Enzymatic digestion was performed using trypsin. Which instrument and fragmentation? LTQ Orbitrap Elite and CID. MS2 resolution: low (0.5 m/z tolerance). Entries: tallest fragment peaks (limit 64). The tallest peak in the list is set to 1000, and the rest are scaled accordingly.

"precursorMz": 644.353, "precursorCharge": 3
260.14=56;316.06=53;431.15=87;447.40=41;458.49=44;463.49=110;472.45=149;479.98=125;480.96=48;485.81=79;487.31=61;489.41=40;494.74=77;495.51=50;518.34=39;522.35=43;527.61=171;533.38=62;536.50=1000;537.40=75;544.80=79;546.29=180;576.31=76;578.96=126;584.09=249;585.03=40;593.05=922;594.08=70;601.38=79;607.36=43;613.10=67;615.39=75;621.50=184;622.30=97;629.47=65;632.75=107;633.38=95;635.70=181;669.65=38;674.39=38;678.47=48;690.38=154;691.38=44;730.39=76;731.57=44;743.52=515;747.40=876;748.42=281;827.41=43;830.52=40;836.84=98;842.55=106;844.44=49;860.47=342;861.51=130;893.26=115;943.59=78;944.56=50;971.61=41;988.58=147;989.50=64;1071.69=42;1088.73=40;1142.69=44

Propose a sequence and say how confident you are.
IPAHNLPTVQLGNSNDLK
Est. probability: 99%

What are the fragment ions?
260.14	y(2)
463.49	b(9)-18(2+)
472.45	b(9)(2+)
489.41	y(4)
494.74	y(9)(2+)
527.61	b(10)-18(2+)
533.38	b(5)
536.50	b(10)(2+)
576.31	y(5)
584.09	b(11)-18(2+)
593.05	b(11)(2+)
621.50	b(12)(2+)
629.47	b(6)-17
678.47	b(13)(2+)
690.38	y(6)
691.38	y(6) isotope
730.39	y(7)-17
731.57	y(7)-17 isotope
743.52	b(7)
747.40	y(7)
748.42	y(7) isotope
836.84	b(16)(2+)
842.55	y(8)-18
844.44	b(8)
860.47	y(8)
861.51	y(8) isotope
893.26	b(17)(2+)
943.59	b(9)
944.56	b(9) isotope
988.58	y(9)
989.50	y(9) isotope
1071.69	b(10)

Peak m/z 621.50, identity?
The peak at m/z 621.50 comes from b(12)(2+), that is, the first 12 residues (IPAHNLPTVQLG), charge 2+.

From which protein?
Probable periplasmic serine endoprotease DegP-like (BAE27_11610, A0A1E7YVL6), residues 174 to 191.

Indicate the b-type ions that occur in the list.
b5, b7, b8, b9, b10, b11, b12, b13, b16 and b17.

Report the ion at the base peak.
m/z 536.50 is assigned as b(10)(2+), that is, the first 10 residues (IPAHNLPTVQ), charge 2+.